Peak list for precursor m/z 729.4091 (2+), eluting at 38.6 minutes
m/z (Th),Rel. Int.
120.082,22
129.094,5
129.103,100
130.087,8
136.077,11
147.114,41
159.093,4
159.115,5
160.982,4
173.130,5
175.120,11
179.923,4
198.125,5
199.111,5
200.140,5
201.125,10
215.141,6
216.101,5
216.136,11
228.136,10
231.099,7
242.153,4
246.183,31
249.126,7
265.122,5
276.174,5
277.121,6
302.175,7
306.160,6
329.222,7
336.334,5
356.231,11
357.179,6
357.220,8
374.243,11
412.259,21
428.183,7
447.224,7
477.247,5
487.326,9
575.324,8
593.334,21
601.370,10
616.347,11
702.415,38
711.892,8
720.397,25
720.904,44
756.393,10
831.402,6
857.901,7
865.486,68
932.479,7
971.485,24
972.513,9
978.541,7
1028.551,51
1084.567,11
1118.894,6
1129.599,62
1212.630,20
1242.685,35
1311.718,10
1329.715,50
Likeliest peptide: KSLTYYTNLQVK
Confidence: 99%
Close rivals: nothing close
PTMs: none
Elemental formula: C67H108N16O20
Monoisotopic mass: 1456.7926 Da
Mass error: +7.6 ppm
Intensity explained: 83%
Bond coverage: 11 of 11
Residues whose order the peaks leave open: none
Peak annotations:
m/z 129.103: y1-H2O
m/z 130.087: y1-NH3
m/z 136.077: Y immonium
m/z 147.114: y1
m/z 173.130: internal SL-CO
m/z 198.125: b2-H2O
m/z 199.111: b2-NH3
m/z 200.140: internal NL-CO
m/z 201.125: internal SL
m/z 215.141: internal LT
m/z 216.101: internal TN
m/z 216.136: b2
m/z 228.136: internal NL
m/z 242.153: internal LQ
m/z 246.183: y2
m/z 265.122: internal TY
m/z 302.175: internal SLT
m/z 329.222: b3
m/z 356.231: y3-H2O
m/z 357.220: y3-NH3
m/z 374.243: y3
m/z 412.259: b4-H2O
m/z 428.183: internal TYY
m/z 477.247: b8-H2O^2
m/z 487.326: y4
m/z 575.324: b5-H2O
m/z 593.334: b5
m/z 601.370: y5
m/z 702.415: y6
m/z 720.397: precursor-H2O^2
m/z 720.904: precursor-NH3^2
m/z 756.393: b6
m/z 865.486: y7
m/z 971.485: b8
m/z 1028.551: y8
m/z 1084.567: b9
m/z 1129.599: y9
m/z 1212.630: b10
m/z 1242.685: y10
m/z 1311.718: b11
m/z 1329.715: y11

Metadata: Sample source (organism): Homo sapiens. MS2 fragmentation method: HCD.